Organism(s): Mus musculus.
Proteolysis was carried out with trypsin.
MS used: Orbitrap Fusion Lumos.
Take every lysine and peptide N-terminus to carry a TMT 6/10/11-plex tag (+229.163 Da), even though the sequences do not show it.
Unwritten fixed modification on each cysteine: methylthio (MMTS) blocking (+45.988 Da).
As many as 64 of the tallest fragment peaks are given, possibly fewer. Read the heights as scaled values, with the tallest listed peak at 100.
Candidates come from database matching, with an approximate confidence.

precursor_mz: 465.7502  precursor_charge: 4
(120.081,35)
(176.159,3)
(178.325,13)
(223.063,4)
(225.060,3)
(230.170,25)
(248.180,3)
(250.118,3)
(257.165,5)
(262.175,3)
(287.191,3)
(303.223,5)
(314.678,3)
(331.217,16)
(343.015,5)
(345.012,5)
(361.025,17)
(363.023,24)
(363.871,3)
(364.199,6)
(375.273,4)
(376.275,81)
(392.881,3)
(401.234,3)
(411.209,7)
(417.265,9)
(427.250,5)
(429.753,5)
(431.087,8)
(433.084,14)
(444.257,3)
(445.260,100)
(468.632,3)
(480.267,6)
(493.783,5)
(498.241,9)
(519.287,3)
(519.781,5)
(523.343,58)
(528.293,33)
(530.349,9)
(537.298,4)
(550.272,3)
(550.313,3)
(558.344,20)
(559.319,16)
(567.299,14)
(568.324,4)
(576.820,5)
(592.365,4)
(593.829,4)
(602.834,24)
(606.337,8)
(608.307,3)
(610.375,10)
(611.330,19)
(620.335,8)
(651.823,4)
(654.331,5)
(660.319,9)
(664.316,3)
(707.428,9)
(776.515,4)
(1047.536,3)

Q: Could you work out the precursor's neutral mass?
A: Taking the proton mass 1.00728 off the m/z and then multiplying by 4 gives 1858.972 Da.

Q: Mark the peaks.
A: y1 +K (376.275), y2 +F (523.343), y2^2 (262.175), y3 +S (610.375), y4 +P (707.428), y8^2 (608.307), y9^2 +S (651.823), b1 +T (331.217), b2 +N (445.260), b3 +L (558.344), b6^2 +SGR (429.753), b7^2 +Q (493.783), y3-H2O (592.365), y8-H3PO4^2 (559.319), y9-H3PO4^2 (602.834), b2-H2O (427.250), b8-H3PO4^2 (528.293), b9-H3PO4^2 (576.820), b10-H3PO4^2 (620.335), b10-H2O^2 (660.319), a1 (303.223), a2 (417.265), a3 (530.349), imm. F (120.081), whole tag (230.170)

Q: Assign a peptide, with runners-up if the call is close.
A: TNLSGRQS[+79.9663]PSFK
Probability correct: 99%
Competing matches: none

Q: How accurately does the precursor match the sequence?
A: The computed m/z is 465.7500; the error is therefore +0.5 ppm.

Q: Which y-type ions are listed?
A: y1, y2, y3, y4, y8 and y9.

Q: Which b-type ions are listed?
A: b1, b2, b3, b6 and b7.